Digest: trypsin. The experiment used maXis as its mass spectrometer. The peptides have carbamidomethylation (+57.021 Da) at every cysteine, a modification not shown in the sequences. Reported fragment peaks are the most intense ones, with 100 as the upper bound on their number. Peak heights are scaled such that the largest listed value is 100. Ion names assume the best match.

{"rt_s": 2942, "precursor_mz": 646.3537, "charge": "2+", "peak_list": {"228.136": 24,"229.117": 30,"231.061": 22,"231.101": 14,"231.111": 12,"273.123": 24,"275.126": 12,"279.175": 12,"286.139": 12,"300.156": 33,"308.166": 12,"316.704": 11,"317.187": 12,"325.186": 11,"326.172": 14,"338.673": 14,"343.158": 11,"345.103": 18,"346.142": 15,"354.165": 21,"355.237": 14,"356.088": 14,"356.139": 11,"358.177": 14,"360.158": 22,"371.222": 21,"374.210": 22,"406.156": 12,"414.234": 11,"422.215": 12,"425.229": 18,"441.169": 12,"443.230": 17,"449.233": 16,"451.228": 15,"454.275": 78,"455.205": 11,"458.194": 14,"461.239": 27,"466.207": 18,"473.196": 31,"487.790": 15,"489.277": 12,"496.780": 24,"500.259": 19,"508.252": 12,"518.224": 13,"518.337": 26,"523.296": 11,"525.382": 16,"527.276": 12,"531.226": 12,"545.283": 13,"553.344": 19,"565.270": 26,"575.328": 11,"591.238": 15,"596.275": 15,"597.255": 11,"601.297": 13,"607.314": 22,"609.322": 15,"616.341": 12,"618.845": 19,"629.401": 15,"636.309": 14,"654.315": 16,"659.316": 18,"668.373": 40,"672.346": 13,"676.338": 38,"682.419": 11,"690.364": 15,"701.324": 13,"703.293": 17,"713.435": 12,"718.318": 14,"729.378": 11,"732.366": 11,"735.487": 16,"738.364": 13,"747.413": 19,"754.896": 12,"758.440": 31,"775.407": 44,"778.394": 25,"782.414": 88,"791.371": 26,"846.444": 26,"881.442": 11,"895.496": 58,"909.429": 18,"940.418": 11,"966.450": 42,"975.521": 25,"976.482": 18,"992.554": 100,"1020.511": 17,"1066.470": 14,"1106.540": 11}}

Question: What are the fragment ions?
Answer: [(454.275, "y4"), (553.344, "y5"), (668.373, "y6"), (782.414, "y7"), (895.496, "y8"), (992.554, "y9"), (496.780, "y9^2"), (300.156, "b3"), (326.172, "y6-NH3^2"), (975.521, "y9-NH3"), (545.283, "y10-H2O^2"), (607.314, "b6-NH3"), (325.186, "int. PLN"), (343.158, "int. LND"), (451.228, "int. DVHV"), (466.207, "int. NDVH"), (676.338, "int. PLNDVH")]

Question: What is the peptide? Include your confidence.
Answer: ALDPLNDVHVAK
Confidence in the match: confident, 99%

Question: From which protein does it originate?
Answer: L-galactono-1,4-lactone dehydrogenase, mitochondrial (GLDH, Q9SU56), residues 401 to 412.

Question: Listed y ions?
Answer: y4, y5, y6, y7, y8 and y9.

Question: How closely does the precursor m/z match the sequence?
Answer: Calculation gives m/z 646.3539, hence an error of -0.3 ppm.

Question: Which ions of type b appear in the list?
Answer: b3.